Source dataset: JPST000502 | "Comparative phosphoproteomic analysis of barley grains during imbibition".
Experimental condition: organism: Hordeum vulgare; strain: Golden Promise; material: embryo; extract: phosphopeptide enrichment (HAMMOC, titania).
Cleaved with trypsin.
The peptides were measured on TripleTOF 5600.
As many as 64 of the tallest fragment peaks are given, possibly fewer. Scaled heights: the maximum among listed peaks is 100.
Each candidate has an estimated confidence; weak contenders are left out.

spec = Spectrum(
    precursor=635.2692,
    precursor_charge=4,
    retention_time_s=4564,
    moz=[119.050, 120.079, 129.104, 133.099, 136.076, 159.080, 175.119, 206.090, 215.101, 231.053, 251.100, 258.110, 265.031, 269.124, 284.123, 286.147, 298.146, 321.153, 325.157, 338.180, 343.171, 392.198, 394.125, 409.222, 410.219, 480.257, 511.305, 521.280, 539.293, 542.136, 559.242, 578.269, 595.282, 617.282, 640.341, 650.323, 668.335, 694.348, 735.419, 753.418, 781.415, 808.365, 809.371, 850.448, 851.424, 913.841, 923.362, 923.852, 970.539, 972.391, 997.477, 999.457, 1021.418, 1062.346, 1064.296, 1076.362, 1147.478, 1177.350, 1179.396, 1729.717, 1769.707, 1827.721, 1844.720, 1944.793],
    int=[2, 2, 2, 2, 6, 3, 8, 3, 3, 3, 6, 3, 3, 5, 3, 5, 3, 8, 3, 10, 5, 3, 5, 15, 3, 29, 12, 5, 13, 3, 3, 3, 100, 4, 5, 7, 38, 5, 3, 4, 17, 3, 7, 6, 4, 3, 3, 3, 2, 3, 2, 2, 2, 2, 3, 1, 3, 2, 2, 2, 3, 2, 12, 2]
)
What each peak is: 175.119 [y1+ +R]; 338.180 [y2+ +Y]; 409.222 [y3+ +A]; 480.257 [y4+ +A]; 595.282 [y5+ +D]; 298.146 [y5++]; 694.348 [y6+ +V]; 809.371 [y7+ +D]; 286.147 [b2+ +ER]; 343.171 [b3+ +G]; 539.293 [b5+ +PV]; 668.335 [b6+ +E]; 781.415 [b7+ +I]; 1729.717 [b12+]; 1844.720 [b13+ +D]; 972.391 [b14++ +V]; 321.153 [y2-NH3+]; 392.198 [y3-NH3+]; 269.124 [b2-NH3+]; 325.157 [b3-H2O+]; 521.280 [b5-H2O+]; 650.323 [b6-H2O+]; 913.841 [b13-H2O++]; 640.341 [a6+]; 215.101 [internal DV]; 258.110 [internal DAA]; 394.125 [internal DYD]; 120.079 [immonium F]; 136.076 [immonium Y]
Proposed peptide: ERGPVEIC[Glutathione]FDYDDVDAAYR
Probability correct: 85%
Modifications: glutathionylation on C8; Error: +0.1 ppm; Matched intensity: 76%; Precursor neutral mass: 2537.048 Da; Order not shown by the fragments: E1-R2, P4-V5, C8-D12